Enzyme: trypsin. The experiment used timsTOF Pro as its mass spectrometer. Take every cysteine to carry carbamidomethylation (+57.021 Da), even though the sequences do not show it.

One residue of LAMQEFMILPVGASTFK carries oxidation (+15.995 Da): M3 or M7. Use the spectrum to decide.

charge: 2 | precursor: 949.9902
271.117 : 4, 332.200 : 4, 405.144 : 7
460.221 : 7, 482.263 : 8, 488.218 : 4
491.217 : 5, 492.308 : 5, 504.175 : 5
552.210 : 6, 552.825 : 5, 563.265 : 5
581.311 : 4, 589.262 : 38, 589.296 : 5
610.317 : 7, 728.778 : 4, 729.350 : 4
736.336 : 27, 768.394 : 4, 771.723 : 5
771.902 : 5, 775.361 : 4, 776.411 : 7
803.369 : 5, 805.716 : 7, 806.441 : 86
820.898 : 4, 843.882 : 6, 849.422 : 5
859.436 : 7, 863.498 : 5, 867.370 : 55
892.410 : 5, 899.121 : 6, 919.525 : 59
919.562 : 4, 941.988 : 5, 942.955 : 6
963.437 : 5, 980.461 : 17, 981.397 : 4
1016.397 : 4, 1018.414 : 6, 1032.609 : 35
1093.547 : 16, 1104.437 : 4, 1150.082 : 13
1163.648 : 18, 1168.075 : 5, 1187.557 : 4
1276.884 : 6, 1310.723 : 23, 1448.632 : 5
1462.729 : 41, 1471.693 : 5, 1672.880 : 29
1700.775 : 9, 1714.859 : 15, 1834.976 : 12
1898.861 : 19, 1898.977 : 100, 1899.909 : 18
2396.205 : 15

On the basis of b5 at 589.262, b6 at 736.336 and y12 at 1310.723, the site that fits is M3, not M7. The site is M3, that is, LAM(ox)QEFMILPVGASTFK.

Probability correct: 99%
Peaks accounted for:
482.263 → y4
610.317 → y6
806.441 → y8
919.525 → y9
1032.609 → y10
1163.648 → y11
1310.723 → y12
1714.859 → y15
460.221 → b4
589.262 → b5
736.336 → b6
867.370 → b7
980.461 → b8
1093.547 → b9
849.422 → y15-NH3++
963.437 → b8-NH3
1898.977 → p
405.144 → internal-M(ox)QE
552.210 → internal-M(ox)QEF